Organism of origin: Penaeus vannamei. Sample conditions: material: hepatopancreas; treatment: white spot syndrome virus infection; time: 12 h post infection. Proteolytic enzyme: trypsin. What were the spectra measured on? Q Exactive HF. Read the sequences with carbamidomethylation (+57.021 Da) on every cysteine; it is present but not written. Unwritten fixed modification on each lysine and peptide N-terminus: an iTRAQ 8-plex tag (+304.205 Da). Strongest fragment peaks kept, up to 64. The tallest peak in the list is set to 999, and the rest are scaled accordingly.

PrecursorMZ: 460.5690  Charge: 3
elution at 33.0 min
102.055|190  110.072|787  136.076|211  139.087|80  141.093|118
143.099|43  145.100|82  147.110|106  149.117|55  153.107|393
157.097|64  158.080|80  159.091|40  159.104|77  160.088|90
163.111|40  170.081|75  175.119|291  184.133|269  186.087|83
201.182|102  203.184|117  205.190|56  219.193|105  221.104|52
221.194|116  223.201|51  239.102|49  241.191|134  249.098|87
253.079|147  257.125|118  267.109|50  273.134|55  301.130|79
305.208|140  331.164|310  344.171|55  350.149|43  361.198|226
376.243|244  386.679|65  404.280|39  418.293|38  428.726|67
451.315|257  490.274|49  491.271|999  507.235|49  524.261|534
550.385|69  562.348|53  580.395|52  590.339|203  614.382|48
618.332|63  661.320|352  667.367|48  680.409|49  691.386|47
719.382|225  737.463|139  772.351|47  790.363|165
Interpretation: ADVEHYWR (high, 90%)
Mods: only the fixed ones | Formula: C56[13C]7H90N17[15N]O17 | Monoisotopic mass: 1378.6937 Da | Mass error: -6.1 ppm | Explained intensity: 59% | Residues whose order the peaks leave open: none
Peaks accounted for: imm E (102.055); imm H (110.072); imm Y (136.076); imm W (159.091); y1+ (175.119); internal EH-H2O (249.098); internal EH (267.109); internal HY-CO (273.134); internal HY (301.130); y4++ (331.164); y2-NH3+ (344.171); internal YW (350.149); y2+ (361.198); b1+ (376.243); y5-H2O++ (386.679); b5++ (428.726); b2+ (491.271); y3-NH3+ (507.235); y3+ (524.261); a3+ (562.348); b3+ (590.339); y4+ (661.320); b4+ (719.382); y5-H2O+ (772.351); y5+ (790.363)